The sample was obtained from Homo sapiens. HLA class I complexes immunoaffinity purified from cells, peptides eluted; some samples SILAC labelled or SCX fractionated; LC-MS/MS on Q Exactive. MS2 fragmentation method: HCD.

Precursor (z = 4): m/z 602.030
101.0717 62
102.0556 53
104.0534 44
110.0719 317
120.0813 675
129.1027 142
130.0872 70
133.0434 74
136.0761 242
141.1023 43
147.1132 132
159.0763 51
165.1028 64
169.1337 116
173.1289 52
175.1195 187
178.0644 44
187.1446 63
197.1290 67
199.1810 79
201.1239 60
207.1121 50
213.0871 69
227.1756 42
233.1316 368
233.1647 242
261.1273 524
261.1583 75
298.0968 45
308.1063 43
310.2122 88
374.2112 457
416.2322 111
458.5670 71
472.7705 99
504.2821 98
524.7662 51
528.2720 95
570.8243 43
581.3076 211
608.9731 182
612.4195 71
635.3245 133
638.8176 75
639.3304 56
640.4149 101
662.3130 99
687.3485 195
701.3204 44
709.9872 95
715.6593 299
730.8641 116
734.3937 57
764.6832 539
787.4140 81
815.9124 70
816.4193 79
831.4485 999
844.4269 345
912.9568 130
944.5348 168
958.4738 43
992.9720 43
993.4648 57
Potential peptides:
#1 IFC[Carbamidomethyl]C[Carbamidomethyl]HGGLSPDLQSMEQ[Deamidated]IRR - about even
#2 IFC[Carbamidomethyl]C[Carbamidomethyl]HGGLSPDLQ[Deamidated]SMEQIRR - about even
Too few site-determining ions to place the modification firmly.
Peaks accounted for, taking the likeliest candidate:
101.0717 62 immonium Q
102.0556 53 immonium E
104.0534 44 immonium M
110.0719 317 immonium H
120.0813 675 immonium F
129.1027 142 n/a
130.0872 70 n/a
133.0434 74 immonium C(cam)
136.0761 242 n/a
141.1023 43 n/a
147.1132 132 n/a
159.0763 51 n/a
165.1028 64 n/a
169.1337 116 n/a
173.1289 52 int. LS-CO
175.1195 187 y1
178.0644 44 n/a
187.1446 63 n/a
197.1290 67 n/a
199.1810 79 n/a
201.1239 60 int. LS
207.1121 50 n/a
213.0871 69 int. PD
227.1756 42 n/a
233.1316 368 n/a
233.1647 242 a2
261.1273 524 n/a
261.1583 75 b2
298.0968 45 int. C[Carbamidomethyl]H
308.1063 43 int. FC[Carbamidomethyl]
310.2122 88 n/a
374.2112 457 n/a
416.2322 111 n/a
458.5670 71 y11 3+
472.7705 99 n/a
504.2821 98 n/a
524.7662 51 y8 2+
528.2720 95 n/a
570.8243 43 n/a
581.3076 211 y9 2+
608.9731 182 y16 3+
612.4195 71 n/a
635.3245 133 n/a
638.8176 75 y10 2+
639.3304 56 n/a
640.4149 101 n/a
662.3130 99 y17 3+
687.3485 195 y11 2+
701.3204 44 n/a
709.9872 95 n/a
715.6593 299 y18 3+
730.8641 116 y12 2+
734.3937 57 n/a
764.6832 539 y19 3+
787.4140 81 n/a
815.9124 70 y14 2+
816.4193 79 y14 2+ isotope
831.4485 999 n/a
844.4269 345 y15 2+
912.9568 130 y16 2+
944.5348 168 n/a
958.4738 43 n/a
992.9720 43 y17 2+
993.4648 57 y17 2+ isotope